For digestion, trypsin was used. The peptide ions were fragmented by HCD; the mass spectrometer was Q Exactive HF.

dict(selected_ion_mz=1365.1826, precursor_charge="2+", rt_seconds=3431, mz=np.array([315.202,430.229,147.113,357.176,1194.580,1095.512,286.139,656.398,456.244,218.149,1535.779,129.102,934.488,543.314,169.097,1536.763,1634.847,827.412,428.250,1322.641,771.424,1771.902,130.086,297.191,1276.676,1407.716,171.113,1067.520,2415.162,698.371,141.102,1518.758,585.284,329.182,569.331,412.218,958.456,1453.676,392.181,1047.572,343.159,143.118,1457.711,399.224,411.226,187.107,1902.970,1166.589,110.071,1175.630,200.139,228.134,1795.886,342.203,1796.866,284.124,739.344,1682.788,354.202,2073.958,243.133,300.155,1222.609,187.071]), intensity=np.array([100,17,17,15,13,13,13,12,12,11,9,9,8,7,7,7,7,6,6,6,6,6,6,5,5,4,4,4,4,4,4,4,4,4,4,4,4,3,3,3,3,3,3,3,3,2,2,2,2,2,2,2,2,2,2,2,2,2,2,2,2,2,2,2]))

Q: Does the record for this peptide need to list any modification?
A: No, none to report.

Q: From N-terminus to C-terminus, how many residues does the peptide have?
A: The peptide is 24 residues long.

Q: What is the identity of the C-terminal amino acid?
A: Lysine [K].

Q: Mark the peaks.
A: 147.113 -> y1, 218.149 -> y2, 315.202 -> y3, 430.229 -> y4, 543.314 -> y5, 656.398 -> y6, 771.424 -> y7, 934.488 -> y8, 1047.572 -> y9, 1175.630 -> y10, 1276.676 -> y11, 1407.716 -> y12, 1535.779 -> y13, 1634.847 -> y14, 1771.902 -> y15, 1222.609 -> y21^2, 171.113 -> b2, 286.139 -> b3, 357.176 -> b4, 456.244 -> b5, 569.331 -> b6, 698.371 -> b7, 827.412 -> b8, 958.456 -> b9, 1095.512 -> b10, 1194.580 -> b11, 1322.641 -> b12, 1453.676 -> b13, 1682.788 -> b15, 2073.958 -> b18, 2415.162 -> b21, 129.102 -> y1-H2O, 130.086 -> y1-NH3, 200.139 -> y2-H2O, 297.191 -> y3-H2O, 412.218 -> y4-H2O, 1518.758 -> y13-NH3, 143.118 -> a2, 329.182 -> a4, 428.250 -> a5, 1067.520 -> a10, 1166.589 -> a11, 141.102 -> internal PA-CO, 169.097 -> internal PA, 187.071 -> internal DA, 228.134 -> internal VQ, 243.133 -> internal LE, 284.124 -> internal DPA, 300.155 -> internal LDA, 342.203 -> internal VLE, 392.181 -> internal IYD, 399.224 -> internal LDAV, 110.071 -> H immonium

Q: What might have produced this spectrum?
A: GLDAVLEEMHVQMTQIYDLLDPAK 0.99

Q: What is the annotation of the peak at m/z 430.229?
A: That peak, m/z 430.229, is y4: the last 4 residues (DPAK), charge 1+.